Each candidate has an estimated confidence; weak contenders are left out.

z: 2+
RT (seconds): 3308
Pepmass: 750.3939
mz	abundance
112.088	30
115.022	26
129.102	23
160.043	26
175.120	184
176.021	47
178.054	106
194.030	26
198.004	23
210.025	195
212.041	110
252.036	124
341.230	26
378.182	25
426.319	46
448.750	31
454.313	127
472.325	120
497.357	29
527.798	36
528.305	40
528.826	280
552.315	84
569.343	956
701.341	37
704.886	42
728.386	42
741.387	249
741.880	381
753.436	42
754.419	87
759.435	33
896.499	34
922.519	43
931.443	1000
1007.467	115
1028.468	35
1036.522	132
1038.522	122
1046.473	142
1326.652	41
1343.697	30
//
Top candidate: RALLN[+0.9840]GQPAC[+57.0215]ATAR - 99%
Mods: deamidation on N5 and carbamidomethylation on C10; Formula: C61H106N22O20S; Mass error: +3.9 ppm; Bonds covered: 6 of 13; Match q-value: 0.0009; Protein match: Pyochelin synthetase PchE (pchE, G3XCV2); Location: 541-554; Organism: Pseudomonas aeruginosa; Measured neutral mass: 1498.773 Da; Order not shown by the fragments: R1-L3, G6-Q7, P8-A9, C10-A13
Fragment annotation:
  931.443 y9
  569.343 b5
  741.880 precursor-NH3 2+
  741.387 precursor-H2O 2+
  175.120 y1
  1046.473 y10
  454.313 b4
  754.419 b7
  552.315 b5-NH3
  426.319 a4
  922.519 b9
  1326.652 y13-NH3
  1028.468 y10-H2O
  112.088 R-NH3 immonium
  341.230 b3

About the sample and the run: Sampled organism(s): Pseudomonas aeruginosa PAO1. Experimental condition: strain: PAO1; material: cell lysate; medium: iron-starvation medium. Protease for the digest: trypsin. What were the spectra measured on? Q Exactive.